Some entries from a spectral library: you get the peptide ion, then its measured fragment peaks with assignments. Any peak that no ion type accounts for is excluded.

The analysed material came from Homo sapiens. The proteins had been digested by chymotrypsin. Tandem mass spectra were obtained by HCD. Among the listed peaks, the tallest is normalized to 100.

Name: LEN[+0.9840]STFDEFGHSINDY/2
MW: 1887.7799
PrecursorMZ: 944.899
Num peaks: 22
182.081 15 y1
215.139 100 a2
230.078 36 int. ND
243.134 87 b2
297.109 26 y2
358.162 65 b3
411.152 18 y3
445.194 15 b4
528.231 17 b5-H2O
748.328 25 y6
805.349 53 y7
952.418 42 y8
1063.450 15 y9-H2O
1081.460 25 y9
1196.487 59 y10
1343.556 64 y11
1365.562 19 b12
1444.604 28 y12
1460.633 18 b13-H2O
1478.644 13 b13
1531.635 22 y13
1646.663 42 y14
Assignment confidence: confident